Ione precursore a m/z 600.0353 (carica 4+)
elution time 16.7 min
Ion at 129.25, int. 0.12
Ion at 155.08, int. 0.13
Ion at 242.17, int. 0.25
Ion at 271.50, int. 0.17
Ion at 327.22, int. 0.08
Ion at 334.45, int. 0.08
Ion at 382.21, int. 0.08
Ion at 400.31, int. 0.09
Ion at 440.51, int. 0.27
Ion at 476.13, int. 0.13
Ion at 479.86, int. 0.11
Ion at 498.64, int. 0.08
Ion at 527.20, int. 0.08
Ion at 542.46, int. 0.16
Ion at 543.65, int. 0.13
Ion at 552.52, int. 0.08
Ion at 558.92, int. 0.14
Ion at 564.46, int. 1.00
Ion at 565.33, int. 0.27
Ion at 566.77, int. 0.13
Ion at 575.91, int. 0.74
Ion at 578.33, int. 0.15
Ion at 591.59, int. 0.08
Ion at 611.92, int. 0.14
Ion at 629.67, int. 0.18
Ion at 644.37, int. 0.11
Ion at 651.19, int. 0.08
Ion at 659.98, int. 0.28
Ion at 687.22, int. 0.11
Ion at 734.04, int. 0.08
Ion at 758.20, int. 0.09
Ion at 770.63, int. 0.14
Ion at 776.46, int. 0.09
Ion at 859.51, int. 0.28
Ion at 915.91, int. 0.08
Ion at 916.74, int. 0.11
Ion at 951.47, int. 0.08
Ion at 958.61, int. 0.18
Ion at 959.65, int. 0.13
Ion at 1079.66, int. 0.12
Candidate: AGAETHPTGEQPAPGHSQPEGVSR (high)
PTMs: none | Formula: C99H153N33O37 | Precursor error: +0.7 ppm | Share of listed intensity explained: 34% | Bonds covered: 9 of 23 | Source protein: Uncharacterized protein (Mchl_1323, B7KR02) | Location: 456-479 | Precursor neutral mass: 2396.112 Da
Peak annotations:
129.25 b2
400.31 y4-H2O
440.51 y13^3
498.64 y9^2
575.91 y11^2
644.37 y6
659.98 y13^2
776.46 y23^3
859.51 y8
915.91 y18^2
951.47 b10
1079.66 b11

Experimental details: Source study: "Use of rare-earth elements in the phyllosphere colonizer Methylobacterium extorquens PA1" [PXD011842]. The sample analysed here came from Methylorubrum extorquens PA1. Recorded for this sample: strain: PA1; material: bacterial cells. Proteins were digested with trypsin. Spectra were recorded on Orbitrap Fusion using HCD fragmentation. Fragments were measured at unit resolution, so match them within 0.5 m/z.